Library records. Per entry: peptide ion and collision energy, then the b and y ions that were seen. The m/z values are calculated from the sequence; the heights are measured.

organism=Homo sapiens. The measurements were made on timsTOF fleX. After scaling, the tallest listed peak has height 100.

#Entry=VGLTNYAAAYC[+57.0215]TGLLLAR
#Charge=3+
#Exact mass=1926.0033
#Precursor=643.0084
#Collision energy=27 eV
(359.240,56) y3
(452.258,78) y8 2+
(472.324,74) y4
(533.789,66) y9 2+
(569.308,56) y10 2+
(585.408,22) y5
(642.430,74) y6
(648.335,100) b6
(719.372,63) b7
(743.477,75) y7
(790.409,49) b8
(829.422,82) y15 2+
(861.446,61) b9
(903.508,44) y8
(914.475,72) y17 2+
(1024.510,65) b10
(1066.571,31) y9
(1184.541,9) b11
(1208.646,9) y11

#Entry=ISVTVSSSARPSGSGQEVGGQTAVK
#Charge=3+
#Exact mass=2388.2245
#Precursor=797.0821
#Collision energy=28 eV
(401.239,75) b4
(500.308,47) b5
(587.340,45) b6
(660.367,70) y7
(701.352,90) y15 2+
(759.436,47) y8
(779.403,86) y16 2+
(814.921,100) y17 2+
(815.905,25) b17 2+
(858.437,57) y18 2+
(865.439,62) b18 2+
(888.479,30) y9
(901.953,42) y19 2+
(945.469,87) y20 2+
(988.542,59) b10
(995.003,39) y21 2+
(1045.527,36) y22 2+
(1122.067,22) b24 2+
(1401.697,42) y15

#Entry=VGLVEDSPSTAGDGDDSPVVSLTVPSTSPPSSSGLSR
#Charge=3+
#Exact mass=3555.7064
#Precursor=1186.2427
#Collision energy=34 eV
(606.321,65) y6
(630.315,72) y13 2+
(786.915,54) y16 2+
(830.431,30) y17 2+
(884.436,51) b9
(887.458,82) y9
(974.490,51) y10
(1056.521,100) b11
(1259.623,61) y13

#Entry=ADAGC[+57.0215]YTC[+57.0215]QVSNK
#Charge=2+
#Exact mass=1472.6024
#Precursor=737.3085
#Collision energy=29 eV
(261.156,63) y2
(315.130,100) b4
(348.188,61) y3
(447.256,25) y4
(475.161,22) b5
(735.345,48) y6
(739.272,59) b7
(836.393,71) y7
(899.302,27) b8
(999.456,58) y8
(1027.361,84) b9
(1126.429,52) b10
(1159.487,35) y9
(1216.509,47) y10
(1287.546,54) y11
(1327.504,64) b12

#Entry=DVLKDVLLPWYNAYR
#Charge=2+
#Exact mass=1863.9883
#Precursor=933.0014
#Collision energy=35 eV
(409.219,79) y3
(456.282,74) b4
(783.461,65) b7
(896.545,53) b8
(969.458,67) y7
(1082.542,69) y8
(1537.816,100) y12

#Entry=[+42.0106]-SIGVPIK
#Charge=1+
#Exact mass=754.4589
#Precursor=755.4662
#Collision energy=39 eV
(243.134,30) b2
(260.197,51) y2
(300.155,72) b3
(357.250,100) y3
(399.224,77) b4
(456.318,22) y4
(496.277,29) b5
(513.340,43) y5
(609.361,21) b6
(626.424,35) y6

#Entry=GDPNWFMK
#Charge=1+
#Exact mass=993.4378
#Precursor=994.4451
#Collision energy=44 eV
(425.222,91) y3
(570.231,75) b5
(611.301,35) y4
(717.299,100) b6
(822.397,84) y6
(848.340,18) b7

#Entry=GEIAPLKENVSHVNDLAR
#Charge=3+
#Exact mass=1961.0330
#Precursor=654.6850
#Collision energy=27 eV
(300.155,49) b3
(371.193,42) b4
(588.310,32) y5
(627.315,64) y11 2+
(638.338,100) b12 2+
(687.378,54) y6
(796.431,66) y14 2+
(824.437,34) y7
(831.950,47) y15 2+
(838.467,51) b8
(888.492,68) y16 2+
(952.510,67) b9
(1253.623,39) y11

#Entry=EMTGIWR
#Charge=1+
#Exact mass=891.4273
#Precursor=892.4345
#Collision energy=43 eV
(361.198,29) y2
(362.138,62) b3
(419.159,100) b4
(532.244,73) b5
(632.352,83) y5
(718.323,69) b6

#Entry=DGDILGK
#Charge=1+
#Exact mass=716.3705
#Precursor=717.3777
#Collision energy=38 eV
(288.083,89) b3
(317.218,66) y3
(401.167,100) b4
(430.302,33) y4
(514.251,98) b5
(545.329,14) y5
(571.272,70) b6
(602.351,89) y6

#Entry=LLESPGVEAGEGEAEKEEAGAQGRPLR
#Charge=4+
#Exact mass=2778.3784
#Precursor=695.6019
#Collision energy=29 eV
(356.218,58) b3
(443.250,52) b4
(540.303,58) b5
(592.313,62) y11 2+
(696.393,25) b7
(798.891,39) b16 2+
(849.432,57) y16 2+
(942.464,47) y18 2+
(977.982,50) y19 2+
(1042.504,100) y20 2+
(1092.038,68) y21 2+
(1120.549,49) y22 2+